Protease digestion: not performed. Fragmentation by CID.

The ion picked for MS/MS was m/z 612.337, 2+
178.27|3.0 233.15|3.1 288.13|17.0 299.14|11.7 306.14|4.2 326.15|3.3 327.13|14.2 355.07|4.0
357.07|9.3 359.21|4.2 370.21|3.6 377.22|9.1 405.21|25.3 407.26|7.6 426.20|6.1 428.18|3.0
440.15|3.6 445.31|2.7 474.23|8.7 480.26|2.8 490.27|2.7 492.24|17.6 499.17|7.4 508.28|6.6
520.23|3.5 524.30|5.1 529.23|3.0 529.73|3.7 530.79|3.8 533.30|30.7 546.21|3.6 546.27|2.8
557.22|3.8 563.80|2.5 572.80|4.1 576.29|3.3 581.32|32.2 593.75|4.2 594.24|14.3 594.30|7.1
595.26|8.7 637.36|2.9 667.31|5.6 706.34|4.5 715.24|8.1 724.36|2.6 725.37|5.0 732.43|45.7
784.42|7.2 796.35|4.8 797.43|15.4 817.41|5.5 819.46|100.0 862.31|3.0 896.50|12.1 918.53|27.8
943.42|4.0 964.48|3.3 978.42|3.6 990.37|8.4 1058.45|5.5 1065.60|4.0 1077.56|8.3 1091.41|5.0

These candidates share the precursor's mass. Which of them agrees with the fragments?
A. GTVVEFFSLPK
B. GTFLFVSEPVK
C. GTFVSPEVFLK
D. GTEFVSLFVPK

GTFVSPEVFLK, listed as C. Matching the b and y ions to the spectrum gives 3 for A, 5 for B, 12 for C and 3 for D.

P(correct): 0.99
Fragment matches:
mz,ion
407.26,y(3)
732.43,y(6)
819.46,y(7)
918.53,y(8)
1065.60,y(9)
533.30,y(9) 2+
306.14,b(3)
405.21,b(4)
492.24,b(5)
817.41,b(8)
964.48,b(9)
1077.56,b(10)
524.30,y(9)-H2O 2+
288.13,b(3)-H2O
474.23,b(5)-H2O
377.22,a(4)
Probably mixed in: YYVWLQHTL, charge 2, m/z 611.82; its peaks: y(2) 233.15, b(2) 327.13, y(3) 370.21, b(3) 426.20, b(5) 725.37, y(6) 797.43, y(7) 896.50